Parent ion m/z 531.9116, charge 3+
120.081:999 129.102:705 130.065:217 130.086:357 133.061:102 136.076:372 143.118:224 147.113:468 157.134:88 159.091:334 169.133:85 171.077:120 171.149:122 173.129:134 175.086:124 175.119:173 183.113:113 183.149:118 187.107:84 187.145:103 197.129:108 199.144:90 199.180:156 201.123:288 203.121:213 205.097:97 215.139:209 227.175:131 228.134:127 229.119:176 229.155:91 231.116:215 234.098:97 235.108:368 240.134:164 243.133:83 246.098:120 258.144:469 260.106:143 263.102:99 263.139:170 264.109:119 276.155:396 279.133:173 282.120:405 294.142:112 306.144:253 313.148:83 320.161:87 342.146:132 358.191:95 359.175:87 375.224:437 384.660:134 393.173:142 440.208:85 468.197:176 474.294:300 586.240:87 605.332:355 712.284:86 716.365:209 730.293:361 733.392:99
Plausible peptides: {"GSHWFDMQMVVEK": 0.99}
Modified residues: none
Elemental formula: C71H104N18O20S2
Calculated monoisotopic mass: 1592.7116 Da
Intensity explained: 62%
From protein: UDP-glucuronosyltransferase (Ugt1a10, E9PXN7)
Position in protein: 35-47
Taxon: Mus musculus
Neutral mass: 1592.713 Da
Peptide ends: one end was not made by the enzyme
Peak assignments:
ion	m/z
y1	147.113
y2	276.155
y3	375.224
y4	474.294
y5	605.332
y6	733.392
b3	282.120
b4	468.197
b6	730.293
y1-H2O	129.102
y1-NH3	130.086
y2-H2O	258.144
y6-NH3	716.365
b3-H2O	264.109
b6-H2O	712.284
int(VV-CO)	171.149
int(VV)	199.144
int(VE-CO)	201.123
int(MV-CO)	203.121
int(VE)	229.119
int(MV)	231.116
int(FD-CO)	235.108
int(MQ)	260.106
int(FD)	263.102
int(QMV)	359.175
int(HWFD)	586.240
imm(F)	120.081
imm(W)	159.091

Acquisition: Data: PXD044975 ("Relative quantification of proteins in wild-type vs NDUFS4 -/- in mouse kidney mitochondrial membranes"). In terms of species, the sample is from Mus musculus. Proteolysis was carried out with trypsin. Acquired on Q Exactive HF with HCD.